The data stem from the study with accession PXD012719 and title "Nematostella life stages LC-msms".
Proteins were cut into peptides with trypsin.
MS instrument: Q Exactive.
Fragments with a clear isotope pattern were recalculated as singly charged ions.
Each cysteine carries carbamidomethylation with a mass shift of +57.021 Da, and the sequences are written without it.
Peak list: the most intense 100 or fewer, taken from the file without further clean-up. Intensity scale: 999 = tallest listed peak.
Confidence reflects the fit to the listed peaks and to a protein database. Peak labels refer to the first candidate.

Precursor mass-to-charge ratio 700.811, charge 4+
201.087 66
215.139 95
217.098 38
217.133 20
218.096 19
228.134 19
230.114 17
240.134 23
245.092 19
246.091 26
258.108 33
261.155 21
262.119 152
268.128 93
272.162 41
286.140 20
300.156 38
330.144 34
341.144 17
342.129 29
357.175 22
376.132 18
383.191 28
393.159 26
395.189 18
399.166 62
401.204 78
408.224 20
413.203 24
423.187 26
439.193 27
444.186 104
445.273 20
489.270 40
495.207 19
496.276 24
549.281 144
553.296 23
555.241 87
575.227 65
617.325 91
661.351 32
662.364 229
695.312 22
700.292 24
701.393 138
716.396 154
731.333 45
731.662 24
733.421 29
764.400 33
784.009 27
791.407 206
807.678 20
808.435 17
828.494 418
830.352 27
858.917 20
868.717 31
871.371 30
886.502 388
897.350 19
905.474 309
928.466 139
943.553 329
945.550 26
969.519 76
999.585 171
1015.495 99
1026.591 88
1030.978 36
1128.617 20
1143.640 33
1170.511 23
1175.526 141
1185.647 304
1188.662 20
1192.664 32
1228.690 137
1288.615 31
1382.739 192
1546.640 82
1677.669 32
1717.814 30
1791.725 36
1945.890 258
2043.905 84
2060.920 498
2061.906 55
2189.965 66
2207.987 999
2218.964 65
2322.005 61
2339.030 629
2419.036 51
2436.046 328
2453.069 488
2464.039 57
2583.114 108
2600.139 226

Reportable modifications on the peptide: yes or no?
No.

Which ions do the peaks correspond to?
ion	m/z
y5	549.281
y6 +L	662.364
y7 +E	791.407
y8 +H	928.466
y9 +S	1015.495
y10 +C	1175.526
y11 +I	1288.615
y15^2	858.917
y17 +ND	1945.890
y18 +D	2060.920
y19 +F	2207.987
y20 +M	2339.030
y21 +N	2453.069
y22 +F	2600.139
b2 +EA	201.087
y18-NH3	2043.905
y19-H2O	2189.965
y20-NH3	2322.005
y21-NH3	2436.046
y22-NH3	2583.114
b3-H2O	330.144
b4-H2O	444.186
b5-H2O	575.227
internal-TI	215.139
internal-NM-CO	218.096
internal-NM	246.091
internal-FN	262.119
internal-GTI	272.162
internal-ELG	300.156
internal-FNM	393.159

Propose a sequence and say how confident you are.
EAFNMFDNDRNGTICSHELGSVMR
Confidence in the match: 0.99

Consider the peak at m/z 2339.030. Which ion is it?
The m/z 2339.030 peak is y20, meaning the last 20 residues (MFDNDRNGTICSHELGSVMR), charge 1+.